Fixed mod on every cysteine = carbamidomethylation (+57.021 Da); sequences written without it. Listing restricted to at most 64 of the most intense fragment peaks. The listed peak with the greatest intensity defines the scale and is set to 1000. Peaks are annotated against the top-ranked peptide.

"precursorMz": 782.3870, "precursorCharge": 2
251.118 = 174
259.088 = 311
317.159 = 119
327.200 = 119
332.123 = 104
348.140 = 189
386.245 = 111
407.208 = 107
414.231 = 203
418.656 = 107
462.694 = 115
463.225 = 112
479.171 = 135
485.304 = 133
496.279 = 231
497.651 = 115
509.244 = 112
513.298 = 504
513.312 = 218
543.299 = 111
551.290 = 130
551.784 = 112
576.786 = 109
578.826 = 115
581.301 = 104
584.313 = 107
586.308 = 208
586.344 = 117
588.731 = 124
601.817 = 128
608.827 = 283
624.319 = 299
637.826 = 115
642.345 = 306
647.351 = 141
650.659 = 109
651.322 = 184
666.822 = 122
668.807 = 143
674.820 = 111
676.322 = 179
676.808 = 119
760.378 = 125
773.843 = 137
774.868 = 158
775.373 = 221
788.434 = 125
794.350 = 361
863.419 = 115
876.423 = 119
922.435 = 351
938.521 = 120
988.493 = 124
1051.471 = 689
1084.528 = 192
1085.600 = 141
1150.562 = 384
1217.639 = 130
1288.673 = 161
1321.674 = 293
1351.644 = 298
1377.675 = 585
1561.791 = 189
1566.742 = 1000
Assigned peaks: y9 at 1051.471 | y12 at 1377.675 | b5 at 513.298 | y10 at 1150.562 | y7 at 794.350 | y8 at 922.435 | y2-H2O at 259.088 | b6 at 642.345 | b11++ at 608.827 | b5-NH3 at 496.279 | b4 at 414.231 | y3 at 348.140 | b10 at 1085.600 | y4 at 479.171 | a5 at 485.304 | b9 at 938.521 | internal-VLN at 327.200 | b10++ at 543.299
Possible sequences: {"SVLNVEKPAFMAEE": "99%"}
Theoretical neutral mass: 1562.7650 Da
Explained intensity: 41%
Bonds covered: 8 of 13
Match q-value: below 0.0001
Source protein: Acyl-[acyl-carrier-protein] dehydrogenase MbtN (CCNA_00077, A0A0H3C2N9)
Protein positions: 2-15
Species: Caulobacter vibrioides
Precursor neutral mass: 1562.759 Da
Specificity: one end was not made by the enzyme

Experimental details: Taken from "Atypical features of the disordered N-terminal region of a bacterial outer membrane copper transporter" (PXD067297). The sample was taken from Caulobacter vibrioides NA1000. Sample details: strain: NA1000; medium: PYE. The proteins were cleaved with trypsin. Data acquired on timsTOF Pro.